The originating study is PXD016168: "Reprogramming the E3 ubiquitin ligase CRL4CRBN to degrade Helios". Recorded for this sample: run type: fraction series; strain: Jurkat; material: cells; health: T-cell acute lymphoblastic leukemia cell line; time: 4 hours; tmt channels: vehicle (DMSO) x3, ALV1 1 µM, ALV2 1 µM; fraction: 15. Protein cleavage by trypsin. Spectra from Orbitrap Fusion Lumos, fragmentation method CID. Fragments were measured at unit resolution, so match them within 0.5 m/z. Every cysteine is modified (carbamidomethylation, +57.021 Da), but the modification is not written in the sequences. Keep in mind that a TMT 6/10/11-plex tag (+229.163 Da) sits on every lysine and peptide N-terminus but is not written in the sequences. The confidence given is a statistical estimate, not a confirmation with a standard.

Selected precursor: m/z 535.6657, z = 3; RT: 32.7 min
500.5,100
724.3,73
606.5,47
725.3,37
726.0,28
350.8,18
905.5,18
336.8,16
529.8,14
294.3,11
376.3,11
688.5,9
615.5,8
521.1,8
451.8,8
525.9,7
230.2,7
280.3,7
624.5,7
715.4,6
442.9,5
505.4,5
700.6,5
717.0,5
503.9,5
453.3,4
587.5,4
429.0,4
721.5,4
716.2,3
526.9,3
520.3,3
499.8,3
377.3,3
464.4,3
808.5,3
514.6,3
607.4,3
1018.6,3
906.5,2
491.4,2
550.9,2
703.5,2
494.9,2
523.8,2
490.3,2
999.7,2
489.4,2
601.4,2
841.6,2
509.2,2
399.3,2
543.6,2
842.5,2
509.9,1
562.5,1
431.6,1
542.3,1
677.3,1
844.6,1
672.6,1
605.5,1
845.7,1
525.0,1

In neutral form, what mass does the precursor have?
With 1.00728 as the proton mass, (m/z − 1.00728) × 3 = 1603.975 Da.

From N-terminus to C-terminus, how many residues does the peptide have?
8 residues long.

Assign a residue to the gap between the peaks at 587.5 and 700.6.
The difference is 113.1, which corresponds to leucine or isoleucine (L/I), residue mass 113.1.

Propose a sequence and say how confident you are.
KLPSDTEK
Conf.: very high
Other possibilities: none found

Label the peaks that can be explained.
| m/z | ion |
|---|---|
| 376.3 | y1 |
| 505.4 | y2 |
| 606.5 | y3 |
| 721.5 | y4 |
| 808.5 | y5 |
| 905.5 | y6 |
| 453.3 | y6++ |
| 1018.6 | y7 |
| 587.5 | b1 |
| 294.3 | b1++ |
| 700.6 | b2 |
| 350.8 | b2++ |
| 442.9 | b4++ |
| 999.7 | b5 |
| 500.5 | b5++ |
| 550.9 | b6++ |
| 615.5 | b7++ |
| 491.4 | b5-H2O++ |
| 529.8 | prec-H2O+++ |
| 377.3 | y1 M+1 |
| 607.4 | y3 M+1 |
| 906.5 | y6 M+1 |